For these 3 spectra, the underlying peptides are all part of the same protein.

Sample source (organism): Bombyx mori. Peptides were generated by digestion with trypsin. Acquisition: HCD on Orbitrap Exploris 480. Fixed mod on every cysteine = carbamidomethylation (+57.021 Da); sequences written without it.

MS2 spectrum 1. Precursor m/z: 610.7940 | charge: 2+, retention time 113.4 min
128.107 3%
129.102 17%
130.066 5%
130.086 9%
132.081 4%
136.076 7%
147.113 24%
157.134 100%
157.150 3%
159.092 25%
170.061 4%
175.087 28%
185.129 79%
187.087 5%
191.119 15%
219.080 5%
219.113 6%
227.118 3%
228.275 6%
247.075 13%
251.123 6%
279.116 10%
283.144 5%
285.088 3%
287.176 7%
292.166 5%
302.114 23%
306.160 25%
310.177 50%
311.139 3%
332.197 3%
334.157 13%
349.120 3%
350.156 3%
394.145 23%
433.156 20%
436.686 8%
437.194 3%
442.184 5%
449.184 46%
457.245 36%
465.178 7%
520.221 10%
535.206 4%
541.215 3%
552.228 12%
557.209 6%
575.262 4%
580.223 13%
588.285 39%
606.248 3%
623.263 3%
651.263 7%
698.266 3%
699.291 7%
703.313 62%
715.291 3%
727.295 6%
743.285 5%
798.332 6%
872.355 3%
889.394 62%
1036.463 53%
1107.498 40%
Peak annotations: y1-H2O (129.102) | y1-NH3 (130.086) | immonium Y (136.076) | y1 (147.113) | a2 (157.134) | immonium W (159.092) | b2 (185.129) | internal-AF-CO (191.119) | internal-DM-CO (219.080) | internal-AF (219.113) | internal-DM (247.075) | internal-MF-CO (251.123) | internal-MF (279.116) | internal-FY-CO (283.144) | y2-H2O (292.166) | internal-WD (302.114) | internal-FW-CO (306.160) | y2 (310.177) | internal-FY (311.139) | b3 (332.197) | internal-FW (334.157) | internal-DMF (394.145) | internal-WDM (433.156) | y6-NH3^2 (436.686) | internal-MFY (442.184) | internal-FWD (449.184) | y3 (457.245) | internal-AFWD (520.221) | internal-DMFY (557.209) | internal-FWDM (580.223) | y4 (588.285) | y5 (703.313) | y6 (889.394) | y7 (1036.463) | y8 (1107.498)
Possible sequences:
- IAFWDMFYK, 0.99

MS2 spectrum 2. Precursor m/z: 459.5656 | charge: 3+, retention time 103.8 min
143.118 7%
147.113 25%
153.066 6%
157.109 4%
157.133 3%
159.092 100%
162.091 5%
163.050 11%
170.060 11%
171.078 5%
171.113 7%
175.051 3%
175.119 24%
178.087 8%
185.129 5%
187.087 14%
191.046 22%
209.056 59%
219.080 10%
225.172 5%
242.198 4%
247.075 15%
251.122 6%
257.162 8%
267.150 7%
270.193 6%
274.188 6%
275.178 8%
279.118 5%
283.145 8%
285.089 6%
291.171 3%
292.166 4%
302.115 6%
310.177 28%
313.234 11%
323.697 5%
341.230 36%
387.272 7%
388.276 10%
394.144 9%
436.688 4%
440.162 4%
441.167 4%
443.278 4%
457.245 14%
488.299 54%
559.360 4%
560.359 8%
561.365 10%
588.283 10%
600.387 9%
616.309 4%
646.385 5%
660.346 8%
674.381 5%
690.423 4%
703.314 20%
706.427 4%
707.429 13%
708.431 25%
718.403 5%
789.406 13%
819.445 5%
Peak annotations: y1 (147.113) | internal-IA-CO (157.133) | immonium W (159.092) | internal-IA (185.129) | internal-DM-CO (219.080) | a2 (242.198) | internal-DM (247.075) | internal-MF-CO (251.122) | b2 (270.193) | internal-MF (279.118) | y2-H2O (292.166) | internal-WD (302.115) | y2 (310.177) | a3 (313.234) | b3 (341.230) | internal-DMF (394.144) | y6-NH3^2 (436.688) | y3 (457.245) | b4 (488.299) | y4 (588.283) | a5 (646.385) | b5 (674.381) | y5 (703.314) | b6 (789.406)
Possible sequences:
- RIAFWDMFYK, 0.99

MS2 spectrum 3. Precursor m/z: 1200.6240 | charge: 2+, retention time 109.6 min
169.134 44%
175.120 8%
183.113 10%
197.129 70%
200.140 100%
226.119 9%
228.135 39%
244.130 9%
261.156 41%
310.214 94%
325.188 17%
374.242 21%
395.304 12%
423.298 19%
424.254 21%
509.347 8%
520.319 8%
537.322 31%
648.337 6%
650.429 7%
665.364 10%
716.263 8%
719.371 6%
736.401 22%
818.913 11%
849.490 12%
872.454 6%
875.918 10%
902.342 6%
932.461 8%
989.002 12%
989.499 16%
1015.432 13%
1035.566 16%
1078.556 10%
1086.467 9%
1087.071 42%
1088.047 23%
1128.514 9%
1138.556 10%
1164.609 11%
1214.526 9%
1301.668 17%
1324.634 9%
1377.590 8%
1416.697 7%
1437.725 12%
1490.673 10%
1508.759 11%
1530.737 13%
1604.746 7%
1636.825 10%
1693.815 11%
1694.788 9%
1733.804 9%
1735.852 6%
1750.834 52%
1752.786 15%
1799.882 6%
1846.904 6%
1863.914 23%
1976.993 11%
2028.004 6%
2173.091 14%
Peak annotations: internal-PV-CO (169.134) | internal-PV (197.129) | a2 (200.140) | b2 (228.135) | y2-NH3 (244.130) | y2 (261.156) | internal-IPV (310.214) | b3 (325.188) | y3 (374.242) | internal-IPVL (423.298) | b4 (424.254) | b5-NH3 (520.319) | y5-NH3 (648.337) | b6 (650.429) | y5 (665.364) | y6-NH3 (719.371) | y6 (736.401) | y7 (849.490) | y14^2 (875.918) | y16^2 (989.002) | y16^2 isotope (989.499) | y8 (1035.566) | y18-NH3^2 (1078.556) | y18^2 (1087.071) | y9 (1164.609) | y10 (1301.668) | y11 (1416.697) | y12 (1530.737) | y13 (1693.815) | y14-NH3 (1733.804) | y14 (1750.834) | b16-NH3 (1846.904) | y16 (1976.993)
Possible sequences:
- NIPVLIGYNDHEWLAQYLNK, 0.99

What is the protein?
Carboxylic ester hydrolase (101737366, A0A8R1WMJ4).

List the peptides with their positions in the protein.
NIPVLIGYNDHEWLAQYLNK (311-330), RIAFWDMFYK (517-526), IAFWDMFYK (518-526).

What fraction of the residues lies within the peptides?
Sequence coverage is 6% (30 of 540 residues).